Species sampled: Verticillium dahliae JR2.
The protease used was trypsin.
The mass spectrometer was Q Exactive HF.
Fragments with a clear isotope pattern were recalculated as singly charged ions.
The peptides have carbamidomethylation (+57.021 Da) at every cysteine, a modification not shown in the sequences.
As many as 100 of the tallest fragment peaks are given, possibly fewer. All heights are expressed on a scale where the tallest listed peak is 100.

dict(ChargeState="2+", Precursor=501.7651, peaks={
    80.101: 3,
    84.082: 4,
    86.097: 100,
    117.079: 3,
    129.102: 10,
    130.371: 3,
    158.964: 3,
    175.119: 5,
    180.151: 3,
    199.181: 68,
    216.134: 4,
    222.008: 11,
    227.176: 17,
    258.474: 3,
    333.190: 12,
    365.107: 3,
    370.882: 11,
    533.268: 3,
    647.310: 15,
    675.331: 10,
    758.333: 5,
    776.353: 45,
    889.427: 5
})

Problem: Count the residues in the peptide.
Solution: The peptide is 9 residues long.

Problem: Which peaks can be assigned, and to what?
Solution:
- 175.119: y1
- 333.190: y3
- 533.268: y5
- 647.310: y6
- 776.353: y7
- 889.427: y8
- 227.176: b2
- 758.333: y7-H2O
- 199.181: a2
- 86.097: Imm-L/I

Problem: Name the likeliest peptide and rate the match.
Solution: IIENAEGTR (99%)

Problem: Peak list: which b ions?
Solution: b2.

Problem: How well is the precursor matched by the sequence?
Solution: The m/z calculates to 501.7644, so the error is +1.5 ppm.